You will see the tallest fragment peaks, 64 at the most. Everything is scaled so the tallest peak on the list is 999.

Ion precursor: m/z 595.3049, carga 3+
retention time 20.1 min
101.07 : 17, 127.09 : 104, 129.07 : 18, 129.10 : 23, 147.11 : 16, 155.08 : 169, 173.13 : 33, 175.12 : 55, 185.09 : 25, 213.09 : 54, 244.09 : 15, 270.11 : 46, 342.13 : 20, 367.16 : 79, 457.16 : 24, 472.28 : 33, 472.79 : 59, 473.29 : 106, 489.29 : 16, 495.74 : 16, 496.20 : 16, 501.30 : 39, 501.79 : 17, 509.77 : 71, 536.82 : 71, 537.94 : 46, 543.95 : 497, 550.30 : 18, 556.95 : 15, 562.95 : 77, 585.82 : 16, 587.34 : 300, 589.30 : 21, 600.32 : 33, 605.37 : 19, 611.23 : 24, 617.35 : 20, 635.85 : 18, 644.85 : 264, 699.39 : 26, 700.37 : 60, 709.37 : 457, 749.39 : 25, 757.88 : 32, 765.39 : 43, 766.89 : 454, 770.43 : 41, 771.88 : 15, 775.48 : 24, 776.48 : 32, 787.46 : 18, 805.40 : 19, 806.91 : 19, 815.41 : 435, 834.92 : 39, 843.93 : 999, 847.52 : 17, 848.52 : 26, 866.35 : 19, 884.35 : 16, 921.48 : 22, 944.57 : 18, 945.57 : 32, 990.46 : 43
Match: PGPDEDTATIAVQSARR 99%
PTMs: none
Formula: C73H122N24O28
Calculated mass: 1782.8860 Da
Backbone bonds with an ion: 12 of 16
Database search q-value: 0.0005
Taxon: Methanococcus maripaludis
Measured neutral mass: 1782.893 Da
Specificity: one end was not made by the enzyme
Order not fixed by the main ion series: T9-I10, A11-V12, S14-R16
Fragment ions: 175.12: y1, 489.29: y4, 617.35: y5, 787.46: y7, 501.30: y9++, 536.82: y10++, 587.34: y11++, 644.85: y12++, 709.37: y13++, 766.89: y14++, 815.41: y15++, 543.95: y15+++, 843.93: y16++, 562.95: y16+++, 155.08: b2, 367.16: b4, 496.20: b5, 611.23: b6, 805.40: b16++, 600.32: y5-NH3, 699.39: y6-NH3, 770.43: y7-NH3, 635.85: y12-H2O++, 700.37: y13-H2O++, 757.88: y14-H2O++, 834.92: y16-H2O++, 866.35: b9-H2O, 127.09: a2, 589.30: precursor-H2O+++, 185.09: int PD-CO, 213.09: int PD, 270.11: int GPD, 342.13: int PDE, 457.16: int PDED, 101.07: Q immonium

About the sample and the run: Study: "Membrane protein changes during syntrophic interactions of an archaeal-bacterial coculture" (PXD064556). The study's record names Nitratidesulfovibrio vulgaris str. Hildenborough and Methanococcus maripaludis S2. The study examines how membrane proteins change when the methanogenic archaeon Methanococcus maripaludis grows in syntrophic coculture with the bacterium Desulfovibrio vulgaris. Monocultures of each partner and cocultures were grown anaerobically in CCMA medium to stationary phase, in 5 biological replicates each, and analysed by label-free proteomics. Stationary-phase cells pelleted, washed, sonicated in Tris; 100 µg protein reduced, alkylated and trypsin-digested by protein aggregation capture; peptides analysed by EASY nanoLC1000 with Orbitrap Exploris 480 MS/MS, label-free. Sample details: treatment: monoculture; material: whole cells; medium: CCMA medium, anaerobic, 37 °C; time: stationary phase. Digestion enzyme: trypsin. MS2 spectra: HCD, acquired on Orbitrap Exploris 480.